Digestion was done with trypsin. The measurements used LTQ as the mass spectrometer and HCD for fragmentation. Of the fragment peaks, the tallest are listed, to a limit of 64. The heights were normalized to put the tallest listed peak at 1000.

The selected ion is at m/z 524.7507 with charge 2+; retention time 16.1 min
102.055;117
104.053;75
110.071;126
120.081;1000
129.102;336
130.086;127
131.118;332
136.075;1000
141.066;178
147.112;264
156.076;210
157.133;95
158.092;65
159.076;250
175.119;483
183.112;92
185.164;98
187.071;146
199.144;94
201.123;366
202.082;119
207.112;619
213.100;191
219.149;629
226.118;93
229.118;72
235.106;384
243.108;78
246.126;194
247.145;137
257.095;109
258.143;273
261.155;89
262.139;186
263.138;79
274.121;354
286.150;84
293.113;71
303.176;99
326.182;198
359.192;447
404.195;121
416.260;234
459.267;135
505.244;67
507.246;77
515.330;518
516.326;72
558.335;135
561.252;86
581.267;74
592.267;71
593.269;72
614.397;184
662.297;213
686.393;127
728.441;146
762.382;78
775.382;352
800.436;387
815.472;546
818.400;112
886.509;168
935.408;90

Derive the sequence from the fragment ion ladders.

The precursor's neutral mass is 1047.487 Da, given m/z 524.7507 and charge 2+.

y ladder as read from the C-terminus, with water plus a proton (19.018) as the base:
y1 147.112: +128.094 = K
y2 262.139: +115.027 = D
y3 359.192: +97.053 = P
y5 561.252: +202.060 = a gap, perhaps A + M, or D + S
y6 662.297: +101.045 = T
y7 775.382: +113.085 = L/I
y8 935.408: +160.026 = C(+57.02)
What remains between the final y ion and the whole peptide (MH+)? 113.09 = L/I

That gives LC[+57.0215]LT[202.060 Da]PDK; these steps do not settle the rest. Each L may be isoleucine.

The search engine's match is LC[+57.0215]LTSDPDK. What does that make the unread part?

- SD: calculated 202.059, observed 202.060
Peptide mass: 1047.491 Da (calculated).

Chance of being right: 0.99
Marked peaks:
mz,ion
129.102,y1-H2O
130.086,y1-NH3
147.112,y1
246.126,a2
262.139,y2
274.121,b2
359.192,y3
561.252,y5
662.297,y6
775.382,y7
935.408,y8